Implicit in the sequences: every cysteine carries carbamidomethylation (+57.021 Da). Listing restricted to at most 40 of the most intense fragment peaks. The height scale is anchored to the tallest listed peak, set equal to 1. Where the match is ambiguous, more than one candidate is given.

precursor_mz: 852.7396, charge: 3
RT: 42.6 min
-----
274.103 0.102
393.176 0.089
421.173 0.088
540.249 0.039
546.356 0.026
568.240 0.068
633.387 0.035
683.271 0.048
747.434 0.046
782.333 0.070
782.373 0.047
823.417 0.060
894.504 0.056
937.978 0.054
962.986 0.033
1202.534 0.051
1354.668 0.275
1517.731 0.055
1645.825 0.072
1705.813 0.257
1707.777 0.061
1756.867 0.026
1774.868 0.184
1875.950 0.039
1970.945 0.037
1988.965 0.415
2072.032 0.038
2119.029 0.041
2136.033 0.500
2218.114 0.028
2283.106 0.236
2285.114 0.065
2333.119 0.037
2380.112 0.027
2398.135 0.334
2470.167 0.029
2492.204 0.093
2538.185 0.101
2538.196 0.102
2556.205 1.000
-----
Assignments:
y5+: 546.356
y6+: 633.387
y7+: 747.434
y8+: 894.504
y12+: 1354.668
y13+: 1517.731
y14+: 1645.825
y14++: 823.417
y15+: 1774.868
y17+: 1988.965
y18+: 2136.033
y19+: 2283.106
y20+: 2398.135
b3+: 274.103
b4+: 421.173
b5+: 568.240
b6+: 683.271
b7+: 782.333
b10+: 1202.534
y15-H2O+: 1756.867
y17-H2O+: 1970.945
y18-CH4SO+: 2072.032
y20-H2O+: 2380.112
a4+: 393.176
a5+: 540.249
precursor+: 2556.205
Top hit: SADFFDVEKYPSM[+15.9949]EFNSASIKK
Match probability: 0.99
Error: +3.1 ppm; Bond coverage: 13 of 21; Taxon: Chryseobacterium nematophagum

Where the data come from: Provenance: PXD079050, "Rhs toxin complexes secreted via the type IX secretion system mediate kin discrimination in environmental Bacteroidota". The specimen is from Chryseobacterium nematophagum. Recorded for this sample: material: culture supernatant (secreted proteins); genotype: wild type; time: overnight culture; extract: TCA precipitation. Digestion: trypsin. The data come from timsTOF HT.